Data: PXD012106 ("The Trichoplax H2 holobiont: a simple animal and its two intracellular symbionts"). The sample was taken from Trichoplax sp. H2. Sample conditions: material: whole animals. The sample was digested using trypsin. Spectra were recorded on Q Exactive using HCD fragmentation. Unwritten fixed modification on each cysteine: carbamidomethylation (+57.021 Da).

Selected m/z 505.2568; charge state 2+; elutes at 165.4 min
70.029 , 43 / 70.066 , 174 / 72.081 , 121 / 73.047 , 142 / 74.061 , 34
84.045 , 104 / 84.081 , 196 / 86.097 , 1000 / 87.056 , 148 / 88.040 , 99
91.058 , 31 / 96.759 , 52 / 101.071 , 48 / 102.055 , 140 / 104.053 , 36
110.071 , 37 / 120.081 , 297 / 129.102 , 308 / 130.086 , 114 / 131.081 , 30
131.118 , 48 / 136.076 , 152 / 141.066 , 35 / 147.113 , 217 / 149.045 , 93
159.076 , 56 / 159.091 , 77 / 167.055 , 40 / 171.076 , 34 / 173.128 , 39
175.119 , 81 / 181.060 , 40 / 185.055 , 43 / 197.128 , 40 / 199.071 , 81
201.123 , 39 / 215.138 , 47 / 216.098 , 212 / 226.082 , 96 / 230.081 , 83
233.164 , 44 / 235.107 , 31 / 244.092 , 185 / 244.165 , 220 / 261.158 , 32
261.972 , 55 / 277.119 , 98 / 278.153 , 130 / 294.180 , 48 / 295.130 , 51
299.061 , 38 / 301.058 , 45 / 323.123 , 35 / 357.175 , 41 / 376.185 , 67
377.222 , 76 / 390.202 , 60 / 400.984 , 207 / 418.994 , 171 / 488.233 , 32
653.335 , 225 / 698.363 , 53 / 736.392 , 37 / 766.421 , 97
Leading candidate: NEIFEVMK
Estimated probability: 98%
PTMs: none | Chemical formula: C45H72N10O14S | Calculated monoisotopic mass: 1008.4950 Da | Precursor mass error: +4.0 ppm | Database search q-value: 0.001 | Observed mass: 1008.499 Da | Residues the ladder does not order: N1-E2, F4-E5
Fragment assignments: 72.081 (immonium V), 84.045 (immonium E-H2O), 84.081 (immonium K-NH3), 86.097 (immonium L/I), 87.056 (a1), 102.055 (immonium E), 104.053 (immonium M), 120.081 (immonium F), 129.102 (y1-H2O), 130.086 (y1-NH3), 147.113 (y1), 216.098 (a2), 226.082 (b2-H2O), 233.164 (int(IF-CO)), 244.092 (b2), 261.158 (int(IF)), 277.119 (int(FE)), 278.153 (y2), 357.175 (b3), 376.185 (int(FEV)), 377.222 (y3), 390.202 (int(EIF)), 653.335 (y5), 766.421 (y6)